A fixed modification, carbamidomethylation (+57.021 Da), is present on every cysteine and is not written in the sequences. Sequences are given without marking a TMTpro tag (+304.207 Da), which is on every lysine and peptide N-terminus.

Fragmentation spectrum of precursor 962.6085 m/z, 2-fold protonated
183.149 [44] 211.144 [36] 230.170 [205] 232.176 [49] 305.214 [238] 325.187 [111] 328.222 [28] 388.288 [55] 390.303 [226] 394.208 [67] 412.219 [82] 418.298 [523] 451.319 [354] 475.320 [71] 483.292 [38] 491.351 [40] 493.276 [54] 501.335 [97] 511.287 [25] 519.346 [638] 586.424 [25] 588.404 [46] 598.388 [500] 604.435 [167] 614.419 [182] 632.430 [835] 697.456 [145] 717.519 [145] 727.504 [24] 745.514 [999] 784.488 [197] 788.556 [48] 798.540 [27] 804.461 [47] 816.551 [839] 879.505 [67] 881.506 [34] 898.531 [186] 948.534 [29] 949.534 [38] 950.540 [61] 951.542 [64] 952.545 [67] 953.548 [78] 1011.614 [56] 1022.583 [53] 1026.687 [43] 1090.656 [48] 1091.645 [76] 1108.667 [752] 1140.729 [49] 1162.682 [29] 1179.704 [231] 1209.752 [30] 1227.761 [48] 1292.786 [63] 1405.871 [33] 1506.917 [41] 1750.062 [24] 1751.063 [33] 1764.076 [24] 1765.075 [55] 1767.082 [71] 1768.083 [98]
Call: LTLLAPLNSVFK, 99%
Formula: C79[13C]14H156N16[15N]4O22; Theoretical neutral mass: 1923.2054 Da; Precursor error: -1.5 ppm; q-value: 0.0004; Source protein: Transforming growth factor-beta-induced protein ig-h3 (TGFBI, Q15582); Observed mass: 1923.202 Da; Order not fixed by the main ion series: none
Peak identities:
183.149 [44](PL-CO internal) 211.144 [36](PL internal) 230.170 [205](?) 232.176 [49](?) 305.214 [238](tag ion) 325.187 [111](PLN internal) 328.222 [28](TLL internal) 388.288 [55](?) 390.303 [226](a1+) 394.208 [67](?) 412.219 [82](PLNS internal) 418.298 [523](b1+) 451.319 [354](y1+) 475.320 [71](?) 483.292 [38](?) 491.351 [40](a2+) 493.276 [54](?) 501.335 [97](b2-H2O+) 511.287 [25](PLNSV internal) 519.346 [638](b2+) 586.424 [25](?) 588.404 [46](?) 598.388 [500](y2+) 604.435 [167](a3+) 614.419 [182](b3-H2O+) 632.430 [835](b3+) 697.456 [145](y3+) 717.519 [145](a4+) 727.504 [24](b4-H2O+) 745.514 [999](b4+) 784.488 [197](y4+) 788.556 [48](a5+) 798.540 [27](b5-H2O+) 804.461 [47](?) 816.551 [839](b5+) 879.505 [67](?) 881.506 [34](y5-NH3+) 898.531 [186](y5+) 948.534 [29](?) 949.534 [38](?) 950.540 [61](?) 951.542 [64](?) 952.545 [67](?) 953.548 [78](?) 1011.614 [56](y6+) 1022.583 [53](?) 1026.687 [43](b7+) 1090.656 [48](y7-H2O+) 1091.645 [76](y7-NH3+) 1108.667 [752](y7+) 1140.729 [49](b8+) 1162.682 [29](y8-NH3+) 1179.704 [231](y8+) 1209.752 [30](b9-H2O+) 1227.761 [48](b9+) 1292.786 [63](y9+) 1405.871 [33](y10+) 1506.917 [41](y11+) 1750.062 [24](?) 1751.063 [33](?) 1764.076 [24](?) 1765.075 [55](?) 1767.082 [71](?) 1768.083 [98](?)

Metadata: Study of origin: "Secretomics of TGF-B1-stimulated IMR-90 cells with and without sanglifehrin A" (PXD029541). Species of origin: Homo sapiens. Conditioned medium (secretome) of IMR-90 fibroblasts; trypsin digestion, TMT labelling, pooling and fractionation; LC-MS/MS on an Orbitrap Fusion Lumos. Sample conditions: strain: IMR-90; material: lung fibroblast culture supernatant (secretome); method: TMT multiplexed, Orbitrap Fusion Lumos; extract: tryptic peptides. Proteins were cut into peptides with trypsin.